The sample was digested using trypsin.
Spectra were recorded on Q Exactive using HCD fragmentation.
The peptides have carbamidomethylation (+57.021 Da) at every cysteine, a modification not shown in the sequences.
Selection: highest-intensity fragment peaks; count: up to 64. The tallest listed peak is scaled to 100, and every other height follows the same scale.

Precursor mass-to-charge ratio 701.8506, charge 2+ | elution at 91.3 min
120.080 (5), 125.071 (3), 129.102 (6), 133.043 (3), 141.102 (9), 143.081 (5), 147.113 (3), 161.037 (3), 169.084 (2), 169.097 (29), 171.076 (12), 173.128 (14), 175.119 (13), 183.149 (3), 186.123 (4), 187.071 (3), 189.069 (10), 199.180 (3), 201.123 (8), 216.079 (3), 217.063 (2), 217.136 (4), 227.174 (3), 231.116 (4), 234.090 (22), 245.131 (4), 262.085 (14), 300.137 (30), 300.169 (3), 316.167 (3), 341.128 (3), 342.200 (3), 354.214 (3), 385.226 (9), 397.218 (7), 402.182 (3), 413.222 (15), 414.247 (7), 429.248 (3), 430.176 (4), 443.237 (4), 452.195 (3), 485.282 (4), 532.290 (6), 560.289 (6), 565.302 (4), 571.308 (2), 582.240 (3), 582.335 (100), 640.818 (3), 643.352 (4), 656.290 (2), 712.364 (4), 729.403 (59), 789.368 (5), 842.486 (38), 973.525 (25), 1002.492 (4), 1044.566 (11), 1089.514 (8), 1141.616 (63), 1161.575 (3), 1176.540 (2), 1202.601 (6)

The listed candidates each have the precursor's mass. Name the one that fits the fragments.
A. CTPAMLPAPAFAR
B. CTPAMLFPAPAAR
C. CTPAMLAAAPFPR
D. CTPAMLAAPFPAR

Selected: B, CTPAMLFPAPAAR. Per candidate, the matched b and y ions number 9 for A, 12 for B, 9 for C and 9 for D.

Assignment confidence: 0.99
Identified fragments: 582.34: y6, 1141.62: y11, 729.40: y7, 842.49: y8, 300.14: internal PAM, 169.10: internal PA, 973.53: y9, 234.09: a2, 413.22: internal PAML, 262.09: b2, 175.12: y1, 1044.57: y10, 141.10: internal PA-CO, 414.25: y4, 397.22: y4-NH3, 560.29: internal PAMLF, 120.08: F immonium, 143.08: internal AA, 217.14: internal ML-CO, 245.13: internal ML, 485.28: y5, 430.18: b4, 133.04: a1, 341.13: b3-H2O, 429.25: internal LFPA, 316.17: internal AML, 300.17: y3-NH3, 402.18: a4, 571.31: y11++, 656.29: b6-H2O